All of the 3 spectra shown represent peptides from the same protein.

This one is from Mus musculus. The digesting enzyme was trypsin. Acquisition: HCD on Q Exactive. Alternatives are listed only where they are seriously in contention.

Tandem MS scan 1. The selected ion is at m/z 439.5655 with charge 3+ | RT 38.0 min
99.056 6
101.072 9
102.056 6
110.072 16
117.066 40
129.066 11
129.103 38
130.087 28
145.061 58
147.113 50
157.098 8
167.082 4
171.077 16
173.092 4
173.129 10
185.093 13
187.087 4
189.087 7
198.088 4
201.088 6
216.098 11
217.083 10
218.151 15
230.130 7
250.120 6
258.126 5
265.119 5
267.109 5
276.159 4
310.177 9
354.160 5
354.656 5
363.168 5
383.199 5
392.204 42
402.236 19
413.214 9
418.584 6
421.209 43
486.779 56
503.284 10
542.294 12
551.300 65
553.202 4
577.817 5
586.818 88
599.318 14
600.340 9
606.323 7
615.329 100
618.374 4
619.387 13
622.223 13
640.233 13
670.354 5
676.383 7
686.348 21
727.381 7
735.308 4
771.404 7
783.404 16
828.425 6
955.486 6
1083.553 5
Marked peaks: y1 147.113 | y2 218.151 | y4 402.236 | y5 503.284 | y9 2+ 486.779 | y10 2+ 551.300 | y11 2+ 586.818 | y12 2+ 615.329 | b2 145.061 | b3 216.098 | y1-H2O 129.103 | y1-NH3 130.087 | y10-H2O 2+ 542.294 | y11-H2O 2+ 577.817 | y12-H2O 2+ 606.323 | b3-H2O 198.088 | a2 117.066 | internal GA-CO 101.072 | internal GA 129.066 | internal PS-CO 157.098 | internal PS-H2O 167.082 | internal AE-CO 173.092 | internal PS 185.093 | internal AE 201.088 | imm(E) 102.056
Possible identities:
  SGAEARLETPSAK, 99%

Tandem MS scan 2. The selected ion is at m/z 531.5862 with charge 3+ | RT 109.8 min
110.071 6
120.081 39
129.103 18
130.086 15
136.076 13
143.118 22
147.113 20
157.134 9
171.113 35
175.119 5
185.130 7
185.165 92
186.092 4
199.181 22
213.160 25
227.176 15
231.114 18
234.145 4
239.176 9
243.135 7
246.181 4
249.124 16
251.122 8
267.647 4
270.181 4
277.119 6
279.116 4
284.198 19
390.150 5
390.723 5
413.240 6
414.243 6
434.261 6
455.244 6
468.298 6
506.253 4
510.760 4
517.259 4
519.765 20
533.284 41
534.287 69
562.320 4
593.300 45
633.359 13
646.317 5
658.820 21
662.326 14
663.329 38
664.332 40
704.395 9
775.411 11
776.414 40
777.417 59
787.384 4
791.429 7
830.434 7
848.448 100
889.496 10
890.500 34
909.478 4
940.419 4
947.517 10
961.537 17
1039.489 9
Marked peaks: y1 147.113 | y2 246.181 | y6 2+ 390.723 | y7 909.478 | y7 2+ 455.244 | y8 2+ 519.765 | y9 2+ 593.300 | y10 2+ 658.820 | b2 277.119 | y1-H2O 129.103 | y1-NH3 130.086 | y8-H2O 2+ 510.760 | b3-H2O 390.150 | a2 249.124 | imm(F) 120.081 | imm(Y) 136.076
Possible identities:
  EFMFEETRNYVK, 99%

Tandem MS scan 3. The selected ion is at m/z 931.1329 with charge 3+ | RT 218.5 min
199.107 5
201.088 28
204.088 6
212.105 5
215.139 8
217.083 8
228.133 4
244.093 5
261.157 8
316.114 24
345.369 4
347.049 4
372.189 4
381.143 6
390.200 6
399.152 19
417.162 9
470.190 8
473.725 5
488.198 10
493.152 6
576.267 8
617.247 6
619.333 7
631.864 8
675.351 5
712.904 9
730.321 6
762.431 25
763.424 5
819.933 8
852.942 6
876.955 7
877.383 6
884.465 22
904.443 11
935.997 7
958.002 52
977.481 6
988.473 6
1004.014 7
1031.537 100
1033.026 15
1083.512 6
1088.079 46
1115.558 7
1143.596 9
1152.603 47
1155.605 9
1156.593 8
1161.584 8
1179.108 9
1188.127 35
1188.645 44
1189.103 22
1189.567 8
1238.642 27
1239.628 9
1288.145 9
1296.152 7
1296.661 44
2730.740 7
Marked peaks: y2 261.157 | y3 390.200 | y5 576.267 | y11 1155.605 | y13 2+ 712.904 | y14 2+ 762.431 | y15 2+ 819.933 | y16 2+ 884.465 | y17 2+ 958.002 | y18 2+ 1031.537 | y19 2+ 1088.079 | y20 2+ 1152.603 | y21 2+ 1188.127 | y22 2+ 1238.642 | y23 2+ 1296.152 | b2 201.088 | b3 316.114 | b4 417.162 | b5 488.198 | b6 617.247 | b7 730.321 | b8 877.383 | y3-H2O 372.189 | y20-H2O 2+ 1143.596 | y21-H2O 2+ 1179.108 | b4-H2O 399.152 | b5-H2O 470.190 | internal DT 217.083 | internal EN 244.093
Possible identities:
  AQ[+0.9840]DTAELFFEDVRLPANALLGEENK, 98%

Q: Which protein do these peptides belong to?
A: Long-chain specific acyl-CoA dehydrogenase, mitochondrial (Acadl, P51174).

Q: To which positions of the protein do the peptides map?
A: SGAEARLETPSAK (30-42), AQDTAELFFEDVRLPANALLGEENK (255-279), EFMFEETRNYVK (304-315).

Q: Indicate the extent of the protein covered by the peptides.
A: They account for 50 of the protein's 430 residues (12%).